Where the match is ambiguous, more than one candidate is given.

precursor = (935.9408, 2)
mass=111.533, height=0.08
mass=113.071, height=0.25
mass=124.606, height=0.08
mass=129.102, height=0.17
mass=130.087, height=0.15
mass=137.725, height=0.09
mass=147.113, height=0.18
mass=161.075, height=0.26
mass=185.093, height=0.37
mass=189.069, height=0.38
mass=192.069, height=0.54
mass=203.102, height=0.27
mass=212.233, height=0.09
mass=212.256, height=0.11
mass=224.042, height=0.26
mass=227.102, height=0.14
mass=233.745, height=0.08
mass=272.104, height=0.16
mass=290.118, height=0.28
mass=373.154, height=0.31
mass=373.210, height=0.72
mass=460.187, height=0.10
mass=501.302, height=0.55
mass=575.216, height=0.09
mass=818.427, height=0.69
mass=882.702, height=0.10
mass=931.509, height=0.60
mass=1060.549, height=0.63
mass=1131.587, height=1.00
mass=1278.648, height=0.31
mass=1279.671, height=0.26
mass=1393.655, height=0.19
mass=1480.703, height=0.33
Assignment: GMTTSDFAEITTDKPEK
Posterior probability: 0.99
Lower-ranked matches: none
Precursor mass error: +0.2 ppm
Intensity explained: 78%
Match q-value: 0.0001
Protein's organism: Bacillus subtilis
Fragment ions: 129.102 is y1-H2O, 130.087 is y1-NH3, 147.113 is y1, 161.075 is a2, 185.093 is internal-TT-H2O, 189.069 is b2, 203.102 is internal-TT, 227.102 is internal-PE, 272.104 is b3-H2O, 290.118 is b3, 373.154 is b4-H2O, 373.210 is y3, 460.187 is b5-H2O, 501.302 is y4, 575.216 is b6-H2O, 818.427 is y7, 931.509 is y8, 1060.549 is y9, 1131.587 is y10, 1278.648 is y11, 1480.703 is y13

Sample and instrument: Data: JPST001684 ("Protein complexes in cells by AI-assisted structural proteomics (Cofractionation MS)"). Taxon: Bacillus subtilis subsp. subtilis str. 168. Conditions of this sample: strain: 168. Proteolysis: trypsin. Spectra were acquired on Q Exactive.